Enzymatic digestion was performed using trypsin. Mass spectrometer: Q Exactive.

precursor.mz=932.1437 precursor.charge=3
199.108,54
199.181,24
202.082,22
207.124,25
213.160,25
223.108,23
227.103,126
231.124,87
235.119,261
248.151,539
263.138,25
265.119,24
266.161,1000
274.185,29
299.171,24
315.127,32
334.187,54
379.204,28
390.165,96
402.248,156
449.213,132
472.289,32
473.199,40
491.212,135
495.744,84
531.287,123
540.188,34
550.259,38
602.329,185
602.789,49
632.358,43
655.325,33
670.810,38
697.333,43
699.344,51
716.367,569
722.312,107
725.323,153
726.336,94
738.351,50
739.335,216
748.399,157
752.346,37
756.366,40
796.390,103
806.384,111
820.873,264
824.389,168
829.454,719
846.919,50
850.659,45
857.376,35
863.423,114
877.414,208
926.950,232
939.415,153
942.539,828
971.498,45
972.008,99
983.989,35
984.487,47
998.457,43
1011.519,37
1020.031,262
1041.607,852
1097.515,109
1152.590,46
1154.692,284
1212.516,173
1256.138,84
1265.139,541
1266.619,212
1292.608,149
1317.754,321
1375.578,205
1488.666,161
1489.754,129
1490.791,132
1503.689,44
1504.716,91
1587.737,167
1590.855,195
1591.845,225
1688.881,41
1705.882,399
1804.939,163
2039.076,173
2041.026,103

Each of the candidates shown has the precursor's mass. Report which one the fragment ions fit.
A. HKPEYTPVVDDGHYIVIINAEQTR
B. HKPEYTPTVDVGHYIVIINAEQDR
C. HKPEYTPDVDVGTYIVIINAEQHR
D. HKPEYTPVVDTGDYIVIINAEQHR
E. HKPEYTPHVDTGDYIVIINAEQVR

Result: E, HKPEYTPHVDTGDYIVIINAEQVR. Ion types: b and y; matched: 8 for A, 7 for B, 8 for C, 8 for D and 26 for E.

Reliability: 0.99
Peaks accounted for: [(266.161, "b2"), (1041.607, "y9"), (942.539, "y8"), (829.454, "y7"), (716.367, "y6"), (1265.139, "y22++"), (248.151, "b2-H2O"), (1705.882, "y15"), (1317.754, "y11"), (1154.692, "y10"), (820.873, "b14++"), (1020.031, "y18++"), (235.119, "int(PH)"), (926.950, "b16++"), (1591.845, "y14 M+1"), (739.335, "b13++"), (877.414, "b15++"), (1590.855, "y14"), (602.329, "y5"), (2039.076, "y18"), (1804.939, "y16"), (402.248, "y3"), (725.323, "int(PEYTPH)"), (491.212, "int(PEYT)"), (449.213, "int(PHVD)"), (227.103, "int(PE)"), (531.287, "y4"), (972.008, "y17++ M+1"), (390.165, "int(PEY)"), (495.744, "b8++"), (1256.138, "y22-H2O++"), (199.108, "int(TP)"), (334.187, "int(PHV)"), (699.344, "y6-NH3"), (738.351, "b6-H2O"), (602.789, "b10++"), (971.498, "y17++"), (756.366, "b6"), (550.259, "int(PHVDT)"), (1011.519, "y18-NH3++"), (655.325, "b5"), (274.185, "y2"), (213.160, "int(IV)"), (207.124, "int(PH-CO)"), (299.171, "int(INA)"), (265.119, "int(YT)")]